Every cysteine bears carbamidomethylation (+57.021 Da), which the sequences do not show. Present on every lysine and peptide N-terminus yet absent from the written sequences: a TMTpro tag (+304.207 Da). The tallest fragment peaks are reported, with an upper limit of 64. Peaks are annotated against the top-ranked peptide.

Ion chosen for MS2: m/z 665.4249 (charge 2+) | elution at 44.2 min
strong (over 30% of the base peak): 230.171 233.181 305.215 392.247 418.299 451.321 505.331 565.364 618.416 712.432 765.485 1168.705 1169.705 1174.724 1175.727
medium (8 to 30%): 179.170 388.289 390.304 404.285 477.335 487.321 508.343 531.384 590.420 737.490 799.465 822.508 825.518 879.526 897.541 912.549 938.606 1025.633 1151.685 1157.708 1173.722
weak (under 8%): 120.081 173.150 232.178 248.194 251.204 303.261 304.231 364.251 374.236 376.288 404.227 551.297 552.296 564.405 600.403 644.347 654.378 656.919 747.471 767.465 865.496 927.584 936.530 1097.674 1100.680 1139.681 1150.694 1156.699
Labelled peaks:
* 451.32 = y(1)
* 508.34 = y(2)
* 565.36 = y(3)
* 712.43 = y(4)
* 825.52 = y(5)
* 938.61 = y(6)
* 392.25 = b(1)
* 505.33 = b(2)
* 618.42 = b(3)
* 765.49 = b(4)
* 822.51 = b(5)
* 879.53 = b(6)
* 487.32 = b(2)-H2O
* 600.40 = b(3)-H2O
* 747.47 = b(4)-H2O
* 364.25 = a(1)
* 477.34 = a(2)
* 590.42 = a(3)
* 737.49 = a(4)
* 120.08 = immonium F
* 305.22 = intact tag
Sequences that fit:
1) SLLFGGK (0.99)
Calculated monoisotopic mass: 1328.8313 Da | Bond coverage: 6 of 6 | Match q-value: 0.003 | Protein: [Pyruvate dehydrogenase (acetyl-transferring)] kinase isozyme 1, mitochondrial (PDK1, Q15118) | Residues: 199-205 | Observed mass: 1328.835 Da | Order not fixed by the main ion series: none

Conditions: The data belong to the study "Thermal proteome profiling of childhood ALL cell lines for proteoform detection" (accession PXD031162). This one is from Homo sapiens. Cleaved with trypsin. Instrument: Q Exactive HF, HCD.